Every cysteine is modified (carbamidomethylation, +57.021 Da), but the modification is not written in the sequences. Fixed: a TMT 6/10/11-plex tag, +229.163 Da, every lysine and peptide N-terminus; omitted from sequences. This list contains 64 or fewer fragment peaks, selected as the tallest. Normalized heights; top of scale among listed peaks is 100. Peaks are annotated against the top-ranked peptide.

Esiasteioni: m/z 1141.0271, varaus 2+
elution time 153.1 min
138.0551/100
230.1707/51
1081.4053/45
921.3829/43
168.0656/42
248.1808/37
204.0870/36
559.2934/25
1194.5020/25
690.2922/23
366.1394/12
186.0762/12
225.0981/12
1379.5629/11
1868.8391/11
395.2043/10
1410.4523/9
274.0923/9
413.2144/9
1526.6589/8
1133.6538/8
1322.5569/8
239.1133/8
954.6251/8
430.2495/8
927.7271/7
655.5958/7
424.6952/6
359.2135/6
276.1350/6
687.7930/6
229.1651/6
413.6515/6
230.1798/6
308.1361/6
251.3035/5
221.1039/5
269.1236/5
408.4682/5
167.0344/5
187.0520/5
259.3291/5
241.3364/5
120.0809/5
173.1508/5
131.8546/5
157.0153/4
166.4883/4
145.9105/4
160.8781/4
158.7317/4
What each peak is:
y4 413.2144
b1 +E 359.2135
b2 +A 430.2495
b3 +E 559.2934
b6 +SCD 921.3829
b7 +C 1081.4053
b8 +L 1194.5020
b9 +Q 1322.5569
b11 +GF 1526.6589
b14 +QLT 1868.8391
y4-H2O 395.2043
imm(F) 120.0809
cleaved tag 230.1707
Likeliest peptide: EAESCDCLQGFQLTHSLG
ID confidence: 0.99
Lower-ranked matches: none in contention
Chemical formula: C92[13C]4H150N25[15N]O34S2
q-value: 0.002
Precursor neutral mass: 2280.040 Da
Specificity: one end was not made by the enzyme
Residues whose order the peaks leave open: S4-D6, G10-F11, Q12-T14, H15-G18

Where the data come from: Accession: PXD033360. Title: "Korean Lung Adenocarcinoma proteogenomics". Source organism: Homo sapiens. Conditions of this sample: material: lung tissue; clinical group: never-smoker lung adenocarcinoma without EGFR or ALK alteration; extract: tryptic peptides, high-pH reversed-phase fraction, global proteome; fraction: 20. The sample was digested using trypsin. The spectra come from Q Exactive, and fragmentation was by HCD.